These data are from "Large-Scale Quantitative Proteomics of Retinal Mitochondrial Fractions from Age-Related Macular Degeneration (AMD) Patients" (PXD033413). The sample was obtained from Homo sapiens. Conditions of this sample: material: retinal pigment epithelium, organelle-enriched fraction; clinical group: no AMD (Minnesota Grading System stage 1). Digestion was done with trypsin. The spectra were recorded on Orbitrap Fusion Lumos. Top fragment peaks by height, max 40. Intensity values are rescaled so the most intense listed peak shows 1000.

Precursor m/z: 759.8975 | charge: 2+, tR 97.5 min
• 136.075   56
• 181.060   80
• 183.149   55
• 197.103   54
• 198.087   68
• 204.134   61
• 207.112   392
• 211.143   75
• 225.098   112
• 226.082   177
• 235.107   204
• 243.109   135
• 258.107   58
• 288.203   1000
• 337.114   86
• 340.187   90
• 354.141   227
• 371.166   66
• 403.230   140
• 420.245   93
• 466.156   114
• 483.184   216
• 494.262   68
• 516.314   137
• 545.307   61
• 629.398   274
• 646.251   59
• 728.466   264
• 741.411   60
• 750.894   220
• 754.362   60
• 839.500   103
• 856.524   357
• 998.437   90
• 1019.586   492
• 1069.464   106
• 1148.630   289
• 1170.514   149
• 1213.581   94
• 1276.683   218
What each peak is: immonium Y 136.075, b2-H2O 225.098, b2-NH3 226.082, b2 243.109, internal QE 258.107, y2 288.203, b3-NH3 354.141, b3 371.166, y3 403.230, b4-NH3 483.184, y4 516.314, y5 629.398, b5-NH3 646.251, y6 728.466, precursor-H2O(2+) 750.894, y7-NH3 839.500, y7 856.524, y8 1019.586, y9 1148.630, b10-H2O 1213.581, y10 1276.683
Sequence: QNQEYQVLLDVR(me)
Match probability: 90%
Runners-up: -
Formula: C66H107N19O22
Calculated mass: 1517.7838 Da
Bonds covered: 9 of 11
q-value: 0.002
Neutral mass: 1517.780 Da